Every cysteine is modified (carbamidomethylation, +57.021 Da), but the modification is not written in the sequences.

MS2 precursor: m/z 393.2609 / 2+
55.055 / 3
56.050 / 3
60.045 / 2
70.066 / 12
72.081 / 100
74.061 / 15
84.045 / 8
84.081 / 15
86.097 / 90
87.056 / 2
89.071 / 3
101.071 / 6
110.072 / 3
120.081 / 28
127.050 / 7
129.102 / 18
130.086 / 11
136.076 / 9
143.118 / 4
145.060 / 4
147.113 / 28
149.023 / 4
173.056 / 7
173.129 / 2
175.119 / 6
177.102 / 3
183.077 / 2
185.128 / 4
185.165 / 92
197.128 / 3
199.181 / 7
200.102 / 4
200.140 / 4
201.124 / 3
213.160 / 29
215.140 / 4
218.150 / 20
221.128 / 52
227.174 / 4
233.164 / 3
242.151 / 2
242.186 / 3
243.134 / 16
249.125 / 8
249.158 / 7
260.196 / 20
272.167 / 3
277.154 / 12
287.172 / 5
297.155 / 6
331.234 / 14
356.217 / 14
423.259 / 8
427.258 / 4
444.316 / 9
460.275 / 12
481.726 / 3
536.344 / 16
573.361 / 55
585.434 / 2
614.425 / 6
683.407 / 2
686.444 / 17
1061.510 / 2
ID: VLLELAK, uncertain / VLLEIAK, outside chance / VLELALK, outside chance
Observed mass: 784.507 Da
Marked peaks, assuming the first: 72.081 V immonium, 84.045 E-H2O immonium, 84.081 K-NH3 immonium, 86.097 L/I immonium, 129.102 y1-H2O, 130.086 y1-NH3, 147.113 y1, 185.128 int(LA), 185.165 a2, 199.181 int(LL-CO), 200.140 y2-H2O, 201.124 y2-NH3, 213.160 b2, 215.140 int(LE-CO), 218.150 y2, 227.174 int(LL), 243.134 int(LE), 331.234 y3, 356.217 int(LLE), 427.258 int(LELA), 460.275 y4, 573.361 y5, 686.444 y6

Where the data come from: Sample source (organism): Arabidopsis thaliana. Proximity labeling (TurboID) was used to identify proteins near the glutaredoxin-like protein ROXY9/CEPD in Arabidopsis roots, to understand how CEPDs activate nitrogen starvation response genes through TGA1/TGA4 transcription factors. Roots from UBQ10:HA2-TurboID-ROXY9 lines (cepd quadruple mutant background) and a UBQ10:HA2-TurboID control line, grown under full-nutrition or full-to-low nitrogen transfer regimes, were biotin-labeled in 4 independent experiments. Recorded for this sample: strain: Col-0; material: root; treatment: biotin 150 µM, 1 h; extract: streptavidin pull-down of biotinylated proteins. The proteins were cleaved with trypsin. The measurements were made on Q Exactive HF. Peaks come from MaxQuant's processed lists, in which most multiply charged fragments are given as 1+.